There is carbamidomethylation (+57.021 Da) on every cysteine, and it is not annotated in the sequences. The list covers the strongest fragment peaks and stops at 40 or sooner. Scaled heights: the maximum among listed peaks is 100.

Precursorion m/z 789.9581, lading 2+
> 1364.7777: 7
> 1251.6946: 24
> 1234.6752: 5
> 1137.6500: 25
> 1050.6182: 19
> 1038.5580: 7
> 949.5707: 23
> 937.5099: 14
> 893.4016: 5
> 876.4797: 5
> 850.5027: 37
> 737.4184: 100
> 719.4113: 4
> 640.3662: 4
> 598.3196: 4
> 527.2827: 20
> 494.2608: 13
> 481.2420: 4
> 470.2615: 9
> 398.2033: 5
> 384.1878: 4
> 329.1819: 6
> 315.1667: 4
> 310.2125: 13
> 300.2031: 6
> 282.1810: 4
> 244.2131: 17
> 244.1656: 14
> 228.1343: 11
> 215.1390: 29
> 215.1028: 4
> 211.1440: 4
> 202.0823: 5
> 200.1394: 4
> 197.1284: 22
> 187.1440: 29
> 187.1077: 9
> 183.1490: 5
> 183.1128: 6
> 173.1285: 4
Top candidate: ITLNSTVIPLGPEPK
Certainty: confident
Other contenders: none close
Mass error: -0.8 ppm | Intensity explained: 82% | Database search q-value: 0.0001 | Organism: Entamoeba histolytica | Measured neutral mass: 1577.902 Da | Residues the ladder does not order: I1-T2, P12-E13, P14-K15
What each peak is:
> 1364.7777: 7 = y13
> 1251.6946: 24 = y12
> 1234.6752: 5 = y12-NH3
> 1137.6500: 25 = y11
> 1050.6182: 19 = y10
> 1038.5580: 7 = ?
> 949.5707: 23 = y9
> 937.5099: 14 = ?
> 893.4016: 5 = ?
> 876.4797: 5 = ?
> 850.5027: 37 = y8
> 737.4184: 100 = y7
> 719.4113: 4 = y7-H2O
> 640.3662: 4 = y6
> 598.3196: 4 = ?
> 527.2827: 20 = y5
> 494.2608: 13 = int(PLGPE)
> 481.2420: 4 = ?
> 470.2615: 9 = y4
> 398.2033: 5 = ?
> 384.1878: 4 = ?
> 329.1819: 6 = int(TLN)
> 315.1667: 4 = int(LNS)
> 310.2125: 13 = b3-H2O
> 300.2031: 6 = ?
> 282.1810: 4 = ?
> 244.2131: 17 = ?
> 244.1656: 14 = y2
> 228.1343: 11 = int(LN)
> 215.1390: 29 = b2
> 215.1028: 4 = ?
> 211.1440: 4 = int(IP)
> 202.0823: 5 = int(NS)
> 200.1394: 4 = int(LN-CO)
> 197.1284: 22 = b2-H2O
> 187.1440: 29 = a2
> 187.1077: 9 = ?
> 183.1490: 5 = int(IP-CO)
> 183.1128: 6 = ?
> 173.1285: 4 = ?

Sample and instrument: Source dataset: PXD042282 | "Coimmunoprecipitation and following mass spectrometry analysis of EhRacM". Sampled organism(s): Entamoeba histolytica HM-1:IMSS. Sample details: strain: HM-1:IMSS; material: trophozoites; genotype: empty vector (pEhEx-HA mock); treatment: DSP crosslinking; medium: BIS medium; extract: anti-HA co-immunoprecipitation eluate. Enzyme used for proteolysis: trypsin. Instrument of acquisition: Orbitrap Fusion Lumos.